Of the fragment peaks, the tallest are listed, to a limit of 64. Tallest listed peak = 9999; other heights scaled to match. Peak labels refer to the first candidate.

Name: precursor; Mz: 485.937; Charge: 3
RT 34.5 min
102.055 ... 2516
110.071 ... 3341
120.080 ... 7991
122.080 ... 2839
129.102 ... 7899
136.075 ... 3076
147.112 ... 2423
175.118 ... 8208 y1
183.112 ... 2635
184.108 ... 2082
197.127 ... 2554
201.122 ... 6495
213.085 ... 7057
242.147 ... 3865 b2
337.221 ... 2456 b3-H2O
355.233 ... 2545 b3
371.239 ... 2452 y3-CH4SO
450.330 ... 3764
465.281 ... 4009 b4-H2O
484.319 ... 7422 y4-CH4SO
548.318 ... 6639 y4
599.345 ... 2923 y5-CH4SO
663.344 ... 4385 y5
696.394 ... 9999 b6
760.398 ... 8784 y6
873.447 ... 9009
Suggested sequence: QLIQVNPDILM[Oxidation]R (99%)
Modified residues: oxidation on M11 | Formula: C63H110N18O19S | Monoisotopic mass: 1454.7915 Da | Share of listed intensity explained: 50% | Cleavages seen: 6 of 11 | From protein: Cyclic AMP receptor protein (VC_2614, Q9KNW6) | Location: 105-116 | Stretches of unproven order: Q1-L2, Q4-N6, I9-M11

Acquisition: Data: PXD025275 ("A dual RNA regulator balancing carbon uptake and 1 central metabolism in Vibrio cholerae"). Biological source: Vibrio cholerae O1 biovar El Tor str. N16961. Conditions of this sample: material: cell lysate immunoprecipitate; genotype: wild type with SPA-tagged vcdP over-expression plasmid; treatment: anti-FLAG pull-down; medium: LB; time: mid-log phase. enzyme=trypsin. Data were collected with HCD fragmentation on Q Exactive Plus.